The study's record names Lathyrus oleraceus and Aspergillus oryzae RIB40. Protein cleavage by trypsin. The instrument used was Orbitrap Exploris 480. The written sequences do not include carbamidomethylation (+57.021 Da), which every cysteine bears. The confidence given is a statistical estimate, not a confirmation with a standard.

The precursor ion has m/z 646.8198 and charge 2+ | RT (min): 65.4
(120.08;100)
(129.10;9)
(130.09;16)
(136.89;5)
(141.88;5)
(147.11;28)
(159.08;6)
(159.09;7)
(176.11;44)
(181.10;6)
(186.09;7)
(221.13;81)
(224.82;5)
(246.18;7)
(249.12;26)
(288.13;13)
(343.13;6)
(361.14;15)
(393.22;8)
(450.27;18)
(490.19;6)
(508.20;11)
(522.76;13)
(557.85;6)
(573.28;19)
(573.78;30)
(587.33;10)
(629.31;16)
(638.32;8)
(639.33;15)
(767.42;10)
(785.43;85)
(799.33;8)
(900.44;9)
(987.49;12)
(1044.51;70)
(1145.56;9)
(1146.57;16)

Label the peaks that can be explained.
147.11: y1 +K; 246.18: y2 +V; 450.27: y4 +GF; 587.33: y5 +H; 785.43: y7 +PT; 393.22: y7 2+; 900.44: y8 +D; 987.49: y9 +S; 1044.51: y10 +G; 522.76: y10 2+; 1145.56: y11 +T; 573.28: y11 2+; 249.12: b2 +FT; 508.20: b5 +GSD; 129.10: y1-H2O; 130.09: y1-NH3; 767.42: y7-H2O; 288.13: b3-H2O; 490.19: b5-H2O; 221.13: a2; 159.08: TG internal; 361.14: TGSD internal; 639.33: PTHGFV internal; 120.08: F immonium

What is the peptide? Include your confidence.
{"FTGSDPTHGFVK": "99%"}

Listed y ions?
y1, y2, y4, y5, y7, y8, y9, y10 and y11.

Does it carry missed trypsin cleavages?
Zero missed sites.